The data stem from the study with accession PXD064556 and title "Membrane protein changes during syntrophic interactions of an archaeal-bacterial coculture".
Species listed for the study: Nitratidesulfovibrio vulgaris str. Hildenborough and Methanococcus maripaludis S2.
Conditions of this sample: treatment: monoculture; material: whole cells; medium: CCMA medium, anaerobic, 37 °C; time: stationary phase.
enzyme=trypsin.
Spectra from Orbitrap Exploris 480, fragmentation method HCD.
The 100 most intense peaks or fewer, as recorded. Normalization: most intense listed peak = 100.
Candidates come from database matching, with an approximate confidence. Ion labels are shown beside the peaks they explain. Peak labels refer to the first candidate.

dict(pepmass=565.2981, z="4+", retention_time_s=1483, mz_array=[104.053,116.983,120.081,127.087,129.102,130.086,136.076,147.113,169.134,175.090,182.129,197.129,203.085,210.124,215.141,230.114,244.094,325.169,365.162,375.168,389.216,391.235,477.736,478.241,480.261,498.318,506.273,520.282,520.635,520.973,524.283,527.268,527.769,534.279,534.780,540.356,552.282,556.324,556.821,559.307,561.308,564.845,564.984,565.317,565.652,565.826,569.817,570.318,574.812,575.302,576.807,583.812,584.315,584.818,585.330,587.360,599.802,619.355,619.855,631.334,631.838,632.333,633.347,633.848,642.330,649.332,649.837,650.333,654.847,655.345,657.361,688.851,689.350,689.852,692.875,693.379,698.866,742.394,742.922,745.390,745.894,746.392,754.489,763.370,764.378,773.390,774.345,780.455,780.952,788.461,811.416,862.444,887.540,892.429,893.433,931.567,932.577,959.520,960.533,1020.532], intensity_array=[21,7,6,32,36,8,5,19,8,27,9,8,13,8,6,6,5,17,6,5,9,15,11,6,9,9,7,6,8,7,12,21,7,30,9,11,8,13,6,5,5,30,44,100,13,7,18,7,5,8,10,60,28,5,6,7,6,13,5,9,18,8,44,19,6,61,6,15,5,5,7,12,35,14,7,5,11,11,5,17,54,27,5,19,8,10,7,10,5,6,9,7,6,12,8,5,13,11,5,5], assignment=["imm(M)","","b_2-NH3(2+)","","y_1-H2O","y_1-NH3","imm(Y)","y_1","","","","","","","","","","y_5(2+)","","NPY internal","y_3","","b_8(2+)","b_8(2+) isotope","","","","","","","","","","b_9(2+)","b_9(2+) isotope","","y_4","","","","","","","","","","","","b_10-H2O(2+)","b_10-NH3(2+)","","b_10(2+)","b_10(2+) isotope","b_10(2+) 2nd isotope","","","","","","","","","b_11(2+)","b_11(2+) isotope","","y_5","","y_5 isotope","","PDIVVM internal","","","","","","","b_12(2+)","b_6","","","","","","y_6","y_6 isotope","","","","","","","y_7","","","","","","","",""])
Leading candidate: RVDKENPDIVVMVNPYNQK
Confidence in the match: very strong
Modifications: none
Molecular formula: C98H160N28O31S
Monoisotopic mass: 2257.1525 Da
Precursor mass error: +4.8 ppm
Explained intensity: 36%
Bonds covered: 11 of 18
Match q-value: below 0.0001
Protein: tRNA pseudouridine synthase Pus10 (pus10, Q6M124)
Location: 197-215
Organism: Methanococcus maripaludis
Order not shown by the fragments: R1-N6, P7-D8, N17-Q18